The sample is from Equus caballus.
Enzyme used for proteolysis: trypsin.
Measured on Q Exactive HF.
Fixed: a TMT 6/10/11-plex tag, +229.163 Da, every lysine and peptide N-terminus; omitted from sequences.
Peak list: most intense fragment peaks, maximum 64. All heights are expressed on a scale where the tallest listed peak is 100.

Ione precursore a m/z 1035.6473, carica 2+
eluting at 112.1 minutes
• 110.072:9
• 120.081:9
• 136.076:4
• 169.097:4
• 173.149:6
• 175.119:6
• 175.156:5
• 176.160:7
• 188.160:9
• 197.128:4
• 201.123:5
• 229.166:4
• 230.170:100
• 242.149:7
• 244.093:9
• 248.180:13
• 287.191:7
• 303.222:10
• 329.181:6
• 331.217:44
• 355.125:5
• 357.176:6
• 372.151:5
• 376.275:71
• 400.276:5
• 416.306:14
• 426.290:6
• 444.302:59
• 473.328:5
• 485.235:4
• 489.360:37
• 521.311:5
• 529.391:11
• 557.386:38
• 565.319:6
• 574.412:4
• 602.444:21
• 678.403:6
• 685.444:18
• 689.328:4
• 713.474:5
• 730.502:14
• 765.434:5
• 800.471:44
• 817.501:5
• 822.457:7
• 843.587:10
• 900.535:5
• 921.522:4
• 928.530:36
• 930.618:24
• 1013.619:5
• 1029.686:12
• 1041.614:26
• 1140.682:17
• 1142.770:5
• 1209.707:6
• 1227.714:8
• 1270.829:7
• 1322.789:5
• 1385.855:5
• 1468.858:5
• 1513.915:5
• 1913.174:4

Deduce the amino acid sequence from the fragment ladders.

A neutral mass of 2069.280 Da follows from the precursor at m/z 1035.6473 with charge 2+.

y ions: C-terminus first, starting mass water plus a proton (19.018):
y1 376.275: +357.257 = K(+229.16)
y2 489.360: +113.085 = L/I
y3 602.444: +113.084 = L/I
y4 730.502: +128.058 = Q
y5 843.587: +113.085 = L/I
y6 930.618: +87.031 = S
y7 1029.686: +99.068 = V
y8 1142.770: +113.084 = L/I
y9 1270.829: +128.059 = Q
y10 1385.855: +115.026 = D
y11 1513.915: +128.060 = Q
Gap between the last y ion and the whole peptide (MH+): 556.37 = a gap, left open

Series: b; read from: N-terminus; start: a proton (1.007):
b1 331.217: +330.210 = T with the terminal +229.16
b2 444.302: +113.085 = L/I
b3 557.386: +113.084 = L/I
b4 685.444: +128.058 = Q
b5 800.471: +115.027 = D
b6 928.530: +128.059 = Q
b7 1041.614: +113.084 = L/I
b8 1140.682: +99.068 = V
b9 1227.714: +87.032 = S
b11 1468.858: +241.144 = a mass that would fit L/I + Q
Difference between MH+ less water and the last b ion: 583.42 = a gap, left open

This spectrum was matched to TLIQDQLVSLQILK, which has a computed mass of 2069.287 Da. The ladders do not distinguish L from I.

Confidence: 99%
Fragment annotation:
201.123,int SL
230.170,intact tag
242.149,int IQ
244.093,int QD
303.222,a1
329.181,int SLQ
331.217,b1
357.176,int IQD
372.151,int QDQ
376.275,y1
416.306,a2
426.290,b2-H2O
444.302,b2
485.235,int IQDQ
489.360,y2
529.391,a3
557.386,b3
602.444,y3
685.444,b4
713.474,y4-NH3
730.502,y4
800.471,b5
843.587,y5
900.535,a6
928.530,b6
930.618,y6
1013.619,a7
1029.686,y7
1041.614,b7
1140.682,b8
1142.770,y8
1209.707,b9-H2O
1227.714,b9
1270.829,y9
1322.789,b10-H2O
1385.855,y10
1468.858,b11
1513.915,y11